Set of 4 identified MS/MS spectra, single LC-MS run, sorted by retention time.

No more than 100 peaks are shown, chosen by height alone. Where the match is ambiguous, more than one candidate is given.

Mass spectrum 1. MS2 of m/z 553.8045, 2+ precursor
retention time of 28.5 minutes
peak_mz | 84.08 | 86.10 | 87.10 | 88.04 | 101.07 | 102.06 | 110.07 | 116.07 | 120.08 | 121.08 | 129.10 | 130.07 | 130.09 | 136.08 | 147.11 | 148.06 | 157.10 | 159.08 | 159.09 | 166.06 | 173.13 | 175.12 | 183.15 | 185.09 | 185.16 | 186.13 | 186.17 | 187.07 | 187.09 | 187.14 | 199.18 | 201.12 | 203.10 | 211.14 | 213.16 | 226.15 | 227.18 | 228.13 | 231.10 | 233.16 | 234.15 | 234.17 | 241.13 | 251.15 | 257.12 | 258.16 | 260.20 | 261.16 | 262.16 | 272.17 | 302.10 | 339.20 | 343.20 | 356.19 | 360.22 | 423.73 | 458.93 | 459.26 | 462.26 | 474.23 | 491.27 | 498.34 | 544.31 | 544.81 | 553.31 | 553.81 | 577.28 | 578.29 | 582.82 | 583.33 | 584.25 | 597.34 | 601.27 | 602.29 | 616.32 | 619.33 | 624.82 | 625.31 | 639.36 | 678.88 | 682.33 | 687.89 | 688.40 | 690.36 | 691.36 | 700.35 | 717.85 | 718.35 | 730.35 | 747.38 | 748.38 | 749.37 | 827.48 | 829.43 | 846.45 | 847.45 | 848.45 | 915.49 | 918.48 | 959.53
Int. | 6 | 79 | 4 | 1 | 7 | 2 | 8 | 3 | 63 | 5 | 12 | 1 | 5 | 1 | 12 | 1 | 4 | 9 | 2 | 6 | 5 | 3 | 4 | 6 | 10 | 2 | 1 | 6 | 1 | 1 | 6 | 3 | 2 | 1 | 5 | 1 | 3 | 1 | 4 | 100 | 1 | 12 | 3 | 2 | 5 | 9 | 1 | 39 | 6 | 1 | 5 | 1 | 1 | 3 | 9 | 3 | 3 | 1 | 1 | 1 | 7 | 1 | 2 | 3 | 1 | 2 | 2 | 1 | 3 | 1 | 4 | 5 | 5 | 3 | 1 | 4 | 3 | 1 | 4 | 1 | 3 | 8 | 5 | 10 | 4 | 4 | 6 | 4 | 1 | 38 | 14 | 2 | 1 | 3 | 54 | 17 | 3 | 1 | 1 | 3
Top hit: FIVGAQMNVK [99%]
From protein: Large proline-rich protein BAG6 (BAG6, P46379)
Position in protein: 31-40
Ion assignments: y(1) 147.11, y(4) 491.27, y(5) 619.33, y(6) 690.36, y(8) 846.45, y(8)^2+ 423.73, y(9) 959.53, b(2) 261.16, b(3) 360.22, b(7) 747.38, y(1)-H2O 129.10, y(1)-NH3 130.09, y(3)-NH3 343.20, y(4)-NH3 474.23, y(5)-NH3 602.29, y(8)-NH3 829.43, b(7)-NH3 730.35, a(2) 233.16, p-H2O^2+ 544.81, p^2+ 553.81, internal VG 157.10, internal IV-CO 185.16, internal IV 213.16, internal VGA 228.13, internal GAQ 257.12, internal VGAQ 356.19, imm. K-NH3 84.08, imm. L/I 86.10, imm. Q 101.07, imm. F 120.08, imm. L/I isotope 87.10, imm. F isotope 121.08, internal IV-CO isotope 186.17, a(2) isotope 234.17, b(2) isotope 262.16, y(6) isotope 691.36, b(7) isotope 748.38, y(8) isotope 847.45, y(8) 2nd isotope 848.45

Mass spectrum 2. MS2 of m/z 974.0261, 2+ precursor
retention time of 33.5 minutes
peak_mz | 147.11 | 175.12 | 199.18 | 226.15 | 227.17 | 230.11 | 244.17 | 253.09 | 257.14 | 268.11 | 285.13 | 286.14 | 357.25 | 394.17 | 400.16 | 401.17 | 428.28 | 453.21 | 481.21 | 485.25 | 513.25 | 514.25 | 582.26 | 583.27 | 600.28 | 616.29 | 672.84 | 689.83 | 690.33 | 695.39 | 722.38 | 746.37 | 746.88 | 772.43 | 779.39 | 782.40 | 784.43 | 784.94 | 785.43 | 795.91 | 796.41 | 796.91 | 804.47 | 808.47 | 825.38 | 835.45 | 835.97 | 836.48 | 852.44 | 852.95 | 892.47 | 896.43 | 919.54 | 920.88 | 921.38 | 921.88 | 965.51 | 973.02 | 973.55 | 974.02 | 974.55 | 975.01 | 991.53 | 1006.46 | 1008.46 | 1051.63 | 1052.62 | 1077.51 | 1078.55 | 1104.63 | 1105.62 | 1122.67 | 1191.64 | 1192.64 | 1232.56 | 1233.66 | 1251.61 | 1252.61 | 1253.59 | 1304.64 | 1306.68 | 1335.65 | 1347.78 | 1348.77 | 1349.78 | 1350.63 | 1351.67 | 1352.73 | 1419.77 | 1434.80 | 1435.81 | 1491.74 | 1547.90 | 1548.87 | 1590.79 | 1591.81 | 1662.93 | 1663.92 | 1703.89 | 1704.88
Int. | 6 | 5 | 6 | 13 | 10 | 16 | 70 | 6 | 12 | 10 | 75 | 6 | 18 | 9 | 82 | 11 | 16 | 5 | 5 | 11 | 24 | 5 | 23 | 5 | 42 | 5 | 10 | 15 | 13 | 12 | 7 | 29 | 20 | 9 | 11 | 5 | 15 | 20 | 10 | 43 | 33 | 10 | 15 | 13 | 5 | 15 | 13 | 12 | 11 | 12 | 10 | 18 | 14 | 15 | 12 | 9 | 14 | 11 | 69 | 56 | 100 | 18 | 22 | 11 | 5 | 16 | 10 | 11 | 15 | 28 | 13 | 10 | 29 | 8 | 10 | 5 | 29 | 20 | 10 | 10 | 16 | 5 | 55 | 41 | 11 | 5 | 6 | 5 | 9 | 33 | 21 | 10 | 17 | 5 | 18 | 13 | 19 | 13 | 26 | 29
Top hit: FHDISPQAPTHFLVIPK [99%]
From protein: Adenosine 5'-monophosphoramidase HINT1 (HINT1, P49773)
Position in protein: 41-57
Ion assignments: y(1) 147.11, y(2) 244.17, y(3) 357.25, y(9) 1051.63, y(10) 1122.67, y(12) 1347.78, y(13) 1434.80, y(14) 1547.90, y(15) 1662.93, b(2) 285.13, b(3) 400.16, b(4) 513.25, b(5) 600.28, b(7) 825.38, b(8) 896.43, b(11)^2+ 616.29, b(12)^2+ 689.83, b(13) 1491.74, b(13)^2+ 746.37, b(14) 1590.79, b(14)^2+ 795.91, b(15) 1703.89, b(15)^2+ 852.44, y(2)-H2O 226.15, b(5)-H2O 582.26, b(10)-NH3 1077.51, b(16)-NH3^2+ 892.47, a(2) 257.14, a(4) 485.25, p-NH3^2+ 965.51, p^2+ 974.02, internal HD 253.09, internal HDIS 453.21, internal PTHFLV 695.39, b(2) isotope 286.14, b(3) isotope 401.17, b(4) isotope 514.25, b(5)-H2O isotope 583.27, b(12)^2+ isotope 690.33, b(13)^2+ isotope 746.88, b(14)^2+ isotope 796.41, b(14)^2+ 2nd isotope 796.91, b(15)^2+ isotope 852.95, y(13) isotope 1435.81, b(14) isotope 1591.81, y(15) isotope 1663.92

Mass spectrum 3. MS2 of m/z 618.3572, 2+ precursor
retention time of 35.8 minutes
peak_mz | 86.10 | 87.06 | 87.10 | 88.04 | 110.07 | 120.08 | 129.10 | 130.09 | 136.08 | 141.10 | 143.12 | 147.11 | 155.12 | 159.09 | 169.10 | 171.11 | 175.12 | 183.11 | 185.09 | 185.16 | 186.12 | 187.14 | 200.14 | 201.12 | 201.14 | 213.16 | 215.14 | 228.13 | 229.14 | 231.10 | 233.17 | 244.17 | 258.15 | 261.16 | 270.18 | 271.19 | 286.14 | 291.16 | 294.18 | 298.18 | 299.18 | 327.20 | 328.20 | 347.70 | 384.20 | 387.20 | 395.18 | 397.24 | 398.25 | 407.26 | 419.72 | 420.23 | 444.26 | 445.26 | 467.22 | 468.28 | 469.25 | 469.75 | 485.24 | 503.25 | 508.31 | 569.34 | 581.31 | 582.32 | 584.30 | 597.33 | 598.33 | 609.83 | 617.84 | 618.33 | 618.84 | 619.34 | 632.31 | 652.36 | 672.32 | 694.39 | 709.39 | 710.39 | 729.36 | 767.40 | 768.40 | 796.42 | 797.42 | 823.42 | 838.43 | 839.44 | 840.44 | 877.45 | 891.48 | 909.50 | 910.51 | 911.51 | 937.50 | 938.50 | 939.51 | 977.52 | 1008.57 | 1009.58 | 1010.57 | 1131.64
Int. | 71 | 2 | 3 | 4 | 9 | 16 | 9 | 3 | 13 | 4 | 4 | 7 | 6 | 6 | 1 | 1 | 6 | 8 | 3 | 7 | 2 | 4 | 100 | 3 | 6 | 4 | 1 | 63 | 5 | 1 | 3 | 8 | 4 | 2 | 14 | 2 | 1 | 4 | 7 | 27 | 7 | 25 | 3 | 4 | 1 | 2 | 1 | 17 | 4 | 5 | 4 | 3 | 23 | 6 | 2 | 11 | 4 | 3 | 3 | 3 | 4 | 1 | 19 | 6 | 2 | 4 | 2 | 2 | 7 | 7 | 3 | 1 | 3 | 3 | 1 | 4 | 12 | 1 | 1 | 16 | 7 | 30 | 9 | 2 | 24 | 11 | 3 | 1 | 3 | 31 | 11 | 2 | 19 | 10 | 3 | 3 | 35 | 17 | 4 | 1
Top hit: NIVLSGGSTLFK [90%]
Ion assignments: y(1) 147.11, y(2) 294.18, y(3) 407.26, y(4) 508.31, y(6) 652.36, y(7) 709.39, y(8) 796.42, y(9) 909.50, y(10) 1008.57, b(2) 228.13, b(3) 327.20, y(1)-H2O 129.10, y(1)-NH3 130.09, a(1) 87.06, a(2) 200.14, internal LS-H2O 183.11, internal IV-CO 185.16, internal TL-CO 187.14, internal LS 201.12, internal IV 213.16, internal TL 215.14, internal LF-CO 233.17, internal LSG 258.15, internal LF 261.16, imm. L/I 86.10, imm. F 120.08, imm. L/I isotope 87.10, a(2) isotope 201.14, b(2) isotope 229.14, b(3) isotope 328.20, y(7) isotope 710.39, y(8) isotope 797.42, y(9) isotope 910.51, y(9) 2nd isotope 911.51, y(10) isotope 1009.58, y(10) 2nd isotope 1010.57

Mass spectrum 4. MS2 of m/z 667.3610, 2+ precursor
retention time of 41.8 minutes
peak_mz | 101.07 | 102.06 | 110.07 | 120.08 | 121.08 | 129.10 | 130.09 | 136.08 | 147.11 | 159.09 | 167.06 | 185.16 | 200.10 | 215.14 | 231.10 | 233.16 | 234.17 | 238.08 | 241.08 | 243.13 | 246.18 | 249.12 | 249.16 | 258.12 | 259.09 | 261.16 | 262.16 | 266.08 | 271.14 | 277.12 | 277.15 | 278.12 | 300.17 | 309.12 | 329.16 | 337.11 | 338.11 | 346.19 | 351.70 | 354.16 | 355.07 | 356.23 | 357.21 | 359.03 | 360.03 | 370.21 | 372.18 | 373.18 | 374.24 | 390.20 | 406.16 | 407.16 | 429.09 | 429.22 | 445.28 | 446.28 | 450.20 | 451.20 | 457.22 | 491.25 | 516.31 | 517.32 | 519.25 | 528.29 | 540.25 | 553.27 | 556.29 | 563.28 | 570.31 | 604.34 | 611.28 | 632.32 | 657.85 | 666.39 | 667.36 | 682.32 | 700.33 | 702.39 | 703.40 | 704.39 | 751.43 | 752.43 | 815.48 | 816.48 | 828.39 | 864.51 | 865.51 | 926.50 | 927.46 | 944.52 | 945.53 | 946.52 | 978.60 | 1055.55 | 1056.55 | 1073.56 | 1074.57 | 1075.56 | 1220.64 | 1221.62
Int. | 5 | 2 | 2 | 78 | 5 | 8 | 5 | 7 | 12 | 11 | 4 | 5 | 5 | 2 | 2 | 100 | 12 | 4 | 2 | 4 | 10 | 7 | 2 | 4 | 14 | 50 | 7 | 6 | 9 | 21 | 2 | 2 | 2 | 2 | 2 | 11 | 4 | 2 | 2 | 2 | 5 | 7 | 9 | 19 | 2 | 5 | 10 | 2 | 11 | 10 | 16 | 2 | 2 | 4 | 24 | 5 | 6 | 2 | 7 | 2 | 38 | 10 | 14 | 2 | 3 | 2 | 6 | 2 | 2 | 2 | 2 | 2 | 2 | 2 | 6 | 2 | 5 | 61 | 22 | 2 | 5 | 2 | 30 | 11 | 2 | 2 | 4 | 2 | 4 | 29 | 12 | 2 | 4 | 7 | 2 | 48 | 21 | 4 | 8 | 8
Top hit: LFEELWAAQVK [99%]
From protein: Threonine--tRNA ligase, mitochondrial (TARS2, Q9BW92)
Position in protein: 38-48
Ion assignments: y(1) 147.11, y(2) 246.18, y(3) 374.24, y(4) 445.28, y(5) 516.31, y(6) 702.39, y(6)^2+ 351.70, y(7) 815.48, y(8) 944.52, y(9) 1073.56, y(10) 1220.64, b(2) 261.16, b(3) 390.20, b(4) 519.25, y(1)-H2O 129.10, y(1)-NH3 130.09, y(3)-H2O 356.23, y(3)-NH3 357.21, y(8)-H2O 926.50, y(9)-H2O 1055.55, a(2) 233.16, a(4) 491.25, p^2+ 667.36, internal AQ 200.10, internal EL-CO 215.14, internal EE-CO 231.10, internal EE-H2O 241.08, internal EL 243.13, internal FE-CO 249.12, internal WA 258.12, internal EE 259.09, internal AAQ 271.14, internal FE 277.12, internal LW 300.17, internal WAA 329.16, internal EEL-H2O 354.16, internal AAQV 370.21, internal EEL 372.18, internal FEE 406.16, internal WAAQ 457.22, imm. Q 101.07, imm. E 102.06, imm. F 120.08, imm. W 159.09, imm. F isotope 121.08, a(2) isotope 234.17, b(2) isotope 262.16, internal FE isotope 278.12, internal EEL isotope 373.18, internal FEE isotope 407.16, y(4) isotope 446.28, y(5) isotope 517.32, y(6) isotope 703.40, y(6) 2nd isotope 704.39, y(7) isotope 816.48, y(8) isotope 945.53, y(9)-H2O isotope 1056.55, y(9) isotope 1074.57, y(9) 2nd isotope 1075.56

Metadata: Taxonomy: Homo sapiens. Conditions of this sample: run type: fraction series; strain: Hep3B; material: cells; health: hepatocellular carcinoma; method: Q Exactive, data-dependent LC-MS/MS; fraction: fraction 15. Which fragmentation method? HCD.